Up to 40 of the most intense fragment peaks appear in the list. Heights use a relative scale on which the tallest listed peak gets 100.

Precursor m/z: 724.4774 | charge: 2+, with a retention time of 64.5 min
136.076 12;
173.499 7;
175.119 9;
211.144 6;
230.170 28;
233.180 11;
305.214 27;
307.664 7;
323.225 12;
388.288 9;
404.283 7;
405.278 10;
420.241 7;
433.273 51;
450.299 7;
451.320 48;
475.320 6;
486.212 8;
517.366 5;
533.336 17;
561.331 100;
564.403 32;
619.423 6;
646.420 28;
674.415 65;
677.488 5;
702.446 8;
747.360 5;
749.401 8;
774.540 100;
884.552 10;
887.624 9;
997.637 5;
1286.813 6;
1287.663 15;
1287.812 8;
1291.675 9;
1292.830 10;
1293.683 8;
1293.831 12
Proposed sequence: (tmtpro)-QQIPILK(tmtpro) - 0.99
Modified residues: a TMTpro tag on the N-terminus and a TMTpro tag on K7
Formula: C55[13C]14H120N12[15N]4O16
Theoretical neutral mass: 1446.9419 Da
Intensity explained: 69%
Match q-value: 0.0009
Observed mass: 1446.940 Da
Fragment ions: IP internal (211.144), cleaved tag (305.214), a1 (405.278), b1 (433.273), y1 (451.320), a2 (533.336), b2 (561.331), y2 (564.403), a3 (646.420), b3 (674.415), y3 (677.488), y4 (774.540), b5 (884.552), y5 (887.624), b6 (997.637)

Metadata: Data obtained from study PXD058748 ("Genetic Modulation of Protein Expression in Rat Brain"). The sample was taken from Rattus norvegicus. Sample details: material: whole brain. Proteolytic enzyme: trypsin. Run on Orbitrap Fusion, fragmented with HCD.